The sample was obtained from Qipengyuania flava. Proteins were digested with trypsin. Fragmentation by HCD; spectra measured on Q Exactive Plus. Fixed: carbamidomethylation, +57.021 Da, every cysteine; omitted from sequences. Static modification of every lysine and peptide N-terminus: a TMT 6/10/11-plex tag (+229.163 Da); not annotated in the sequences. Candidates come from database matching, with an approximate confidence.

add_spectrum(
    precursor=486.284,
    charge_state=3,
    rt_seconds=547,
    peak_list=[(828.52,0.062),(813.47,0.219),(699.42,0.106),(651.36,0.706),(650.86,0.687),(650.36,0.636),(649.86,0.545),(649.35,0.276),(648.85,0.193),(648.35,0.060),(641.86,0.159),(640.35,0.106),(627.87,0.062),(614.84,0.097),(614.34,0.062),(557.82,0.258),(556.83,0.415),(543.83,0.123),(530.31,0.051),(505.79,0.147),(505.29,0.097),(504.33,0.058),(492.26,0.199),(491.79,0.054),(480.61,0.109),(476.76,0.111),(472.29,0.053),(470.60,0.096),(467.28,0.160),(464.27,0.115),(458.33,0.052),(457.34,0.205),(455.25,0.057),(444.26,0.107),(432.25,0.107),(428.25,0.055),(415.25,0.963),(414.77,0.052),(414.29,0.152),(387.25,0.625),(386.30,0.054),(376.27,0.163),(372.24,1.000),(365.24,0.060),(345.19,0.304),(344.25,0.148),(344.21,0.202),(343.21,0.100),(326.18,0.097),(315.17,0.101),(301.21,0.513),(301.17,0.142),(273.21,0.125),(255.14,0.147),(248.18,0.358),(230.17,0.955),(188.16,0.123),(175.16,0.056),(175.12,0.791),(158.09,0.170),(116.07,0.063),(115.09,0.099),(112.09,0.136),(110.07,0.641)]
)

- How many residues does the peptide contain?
  Number of residues: 9.

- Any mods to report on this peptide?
  No, there is none to report.

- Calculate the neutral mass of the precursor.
  In daltons, 1455.830, from (m/z − 1.00728) × 3.

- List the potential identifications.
  DFHAGKPAR
Assignment confidence: 90%

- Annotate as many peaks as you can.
  110.07  immonium H
112.09  immonium R-NH3
158.09  y(1)-NH3+
175.12  y(1)+
230.17  whole tag
315.17  b(3)++
326.18  y(3)-NH3+
343.21  y(3)+
345.19  b(1)+
414.77  y(6)++
464.27  a(2)+
480.61  prec-NH3+++
492.26  b(2)+
556.83  y(8)++
557.82  b(6)++
828.52  y(6)+